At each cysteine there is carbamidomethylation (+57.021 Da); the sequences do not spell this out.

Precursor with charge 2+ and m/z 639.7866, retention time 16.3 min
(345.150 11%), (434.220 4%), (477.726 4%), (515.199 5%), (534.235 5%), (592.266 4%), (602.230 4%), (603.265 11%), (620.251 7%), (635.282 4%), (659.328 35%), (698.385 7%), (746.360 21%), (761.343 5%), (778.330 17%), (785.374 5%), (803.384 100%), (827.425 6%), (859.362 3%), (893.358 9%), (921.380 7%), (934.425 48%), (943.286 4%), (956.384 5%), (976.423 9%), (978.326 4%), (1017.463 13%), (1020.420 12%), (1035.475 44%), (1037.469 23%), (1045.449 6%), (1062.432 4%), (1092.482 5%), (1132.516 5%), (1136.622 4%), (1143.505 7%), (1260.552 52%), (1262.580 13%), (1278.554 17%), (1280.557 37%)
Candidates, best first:
1) GWTMGSPQEASK | confident
Molecular formula: C54H83N15O19S
Calculated mass: 1277.5710 Da
Taxon: Periconia digitata
Order not shown by the fragments: G1-W2, P7-Q8, E9-A10, S11-K12
Interpreted peaks:
- 345.150: b3
- 434.220: y4
- 515.199: b5-H2O
- 602.230: b6-H2O
- 620.251: b6
- 659.328: y6
- 746.360: y7
- 785.374: y8-H2O
- 803.384: y8
- 934.425: y9
- 956.384: b9-H2O
- 1017.463: y10-H2O
- 1035.475: y10
- 1045.449: b10

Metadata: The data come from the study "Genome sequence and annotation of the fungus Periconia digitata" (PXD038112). The sample comes from Periconia digitata. Conditions of this sample: strain: Y3 (CNCM I-4278); material: mycelium. The sample was digested using trypsin. Instrument for these spectra: timsTOF Pro.